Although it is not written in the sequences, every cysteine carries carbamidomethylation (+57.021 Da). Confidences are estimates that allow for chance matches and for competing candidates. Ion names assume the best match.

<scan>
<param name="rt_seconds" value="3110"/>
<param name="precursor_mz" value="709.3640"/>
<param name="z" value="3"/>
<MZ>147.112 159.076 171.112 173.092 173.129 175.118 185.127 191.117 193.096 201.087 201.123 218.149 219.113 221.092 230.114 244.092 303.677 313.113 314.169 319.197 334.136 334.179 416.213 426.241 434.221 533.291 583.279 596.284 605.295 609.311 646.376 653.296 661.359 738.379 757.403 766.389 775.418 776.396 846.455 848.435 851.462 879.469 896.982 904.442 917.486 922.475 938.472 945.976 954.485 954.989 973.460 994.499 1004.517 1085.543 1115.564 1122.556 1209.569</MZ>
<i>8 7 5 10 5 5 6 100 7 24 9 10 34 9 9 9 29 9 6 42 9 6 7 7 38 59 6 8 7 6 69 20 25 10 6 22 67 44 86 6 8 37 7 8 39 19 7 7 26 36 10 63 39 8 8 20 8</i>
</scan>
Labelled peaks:
- 147.112: y1
- 159.076: int SA
- 173.092: int TA
- 191.117: a2
- 201.087: int AE
- 201.123: y2-17
- 218.149: y2
- 219.113: b2
- 230.114: int SAA
- 244.092: int DQ
- 314.169: int AEI
- 319.197: y3
- 334.136: b3
- 416.213: y4-18
- 434.221: y4
- 533.291: y5
- 596.284: b10-18^2+
- 605.295: b10^2+
- 646.376: y6
- 653.296: b5
- 757.403: y7-18
- 766.389: b6
- 775.418: y7
- 846.455: y8
- 879.469: b7
- 896.982: y16^2+
- 904.442: b16^2+
- 917.486: y9
- 945.976: b17-18^2+
- 954.485: y17^2+
- 954.989: y17^2+ M+1
- 994.499: b8
- 1004.517: y10
- 1115.564: y11-17
- 1122.556: b9
- 1209.569: b10
Proposed sequence: AFDYRLIDQSAAEIVDTAK (99%)
Chemical formula: C94H148N24O32; Matched intensity: 80%; Precursor neutral mass: 2125.070 Da; Residues whose order the peaks leave open: A1-F2, Y4-R5

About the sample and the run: Organism: Burkholderia sp. H5.7(2011). Two Burkholderia strains isolated from uranium-contaminated soil were grown in microcosms with or without uranyl nitrate to study how they cope with uranium stress. Cell proteomes from treated and untreated cultures at day 1, the time of maximum uranium depletion, were compared by label-free shotgun proteomics alongside genome sequencing. The sample: strain: SRS-46; genome: SAMN08567954; material: cells; treatment: untreated (no uranium); dose: 0 µM uranium; time: 1 day; medium: 4 M medium with 0.04% yeast extract. Proteins were digested with trypsin. Tandem mass spectra were obtained on Q Exactive.